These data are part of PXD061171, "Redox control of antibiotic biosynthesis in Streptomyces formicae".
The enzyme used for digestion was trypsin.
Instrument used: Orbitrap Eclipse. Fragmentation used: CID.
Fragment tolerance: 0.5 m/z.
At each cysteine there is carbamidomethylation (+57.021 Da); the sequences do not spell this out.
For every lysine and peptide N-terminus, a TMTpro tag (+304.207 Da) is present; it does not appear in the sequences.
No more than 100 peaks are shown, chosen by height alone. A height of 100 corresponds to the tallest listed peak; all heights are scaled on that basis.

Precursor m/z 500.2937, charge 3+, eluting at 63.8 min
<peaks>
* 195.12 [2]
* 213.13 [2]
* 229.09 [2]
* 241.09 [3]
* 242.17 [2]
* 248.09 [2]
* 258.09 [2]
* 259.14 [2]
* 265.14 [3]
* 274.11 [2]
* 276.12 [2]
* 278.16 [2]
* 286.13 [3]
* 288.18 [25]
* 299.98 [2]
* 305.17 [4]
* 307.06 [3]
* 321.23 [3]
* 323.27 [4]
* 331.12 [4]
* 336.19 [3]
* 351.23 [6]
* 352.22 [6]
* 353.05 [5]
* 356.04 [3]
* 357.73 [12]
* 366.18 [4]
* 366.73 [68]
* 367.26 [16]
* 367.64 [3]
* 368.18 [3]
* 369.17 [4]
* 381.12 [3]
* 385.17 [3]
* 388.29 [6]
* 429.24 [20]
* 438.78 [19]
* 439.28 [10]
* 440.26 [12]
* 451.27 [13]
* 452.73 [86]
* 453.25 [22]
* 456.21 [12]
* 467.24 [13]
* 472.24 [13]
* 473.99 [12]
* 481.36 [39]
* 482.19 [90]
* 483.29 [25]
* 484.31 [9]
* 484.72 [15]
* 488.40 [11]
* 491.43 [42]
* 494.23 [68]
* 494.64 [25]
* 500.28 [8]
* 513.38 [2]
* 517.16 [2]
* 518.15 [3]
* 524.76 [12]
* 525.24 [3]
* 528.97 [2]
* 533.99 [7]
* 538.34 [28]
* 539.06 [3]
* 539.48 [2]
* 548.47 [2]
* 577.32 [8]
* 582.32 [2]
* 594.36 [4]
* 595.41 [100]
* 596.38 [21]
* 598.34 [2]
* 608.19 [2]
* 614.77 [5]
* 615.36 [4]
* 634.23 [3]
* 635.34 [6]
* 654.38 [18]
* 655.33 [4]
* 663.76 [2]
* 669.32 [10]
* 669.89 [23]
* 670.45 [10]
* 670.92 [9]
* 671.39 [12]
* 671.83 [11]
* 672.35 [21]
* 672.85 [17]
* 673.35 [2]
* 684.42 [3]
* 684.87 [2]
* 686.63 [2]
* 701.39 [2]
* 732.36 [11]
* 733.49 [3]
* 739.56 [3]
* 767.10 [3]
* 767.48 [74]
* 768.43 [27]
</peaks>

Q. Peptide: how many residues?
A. Peptide length = 7 residues.

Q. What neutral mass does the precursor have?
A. From (m/z − 1.00728) × 3 we get 1497.859 Da.

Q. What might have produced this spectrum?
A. WYLHGSK (high)

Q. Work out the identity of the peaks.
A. 451.27 y1 +K | 538.34 y2 +S | 595.41 y3 +G | 366.73 y4^2+ +H | 491.43 b1 +W | 654.38 b2 +Y | 767.48 b3 +L | 452.73 b4^2+ +H | 481.36 b5^2+ +G | 524.76 b6^2+ +S | 494.23 precursor-H2O^3+ | 596.38 y3 13C | 655.33 b2 13C | 768.43 b3 13C

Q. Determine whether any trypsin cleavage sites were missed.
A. Zero missed sites.

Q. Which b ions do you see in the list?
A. b1, b2, b3, b4, b5 and b6.

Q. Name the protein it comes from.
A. ABC transport protein BldKB (KY5_5222c, A0A291QEL2), residues 566 to 572.

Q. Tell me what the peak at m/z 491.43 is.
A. The m/z 491.43 peak is b1, meaning the first residue (W), charge 1+.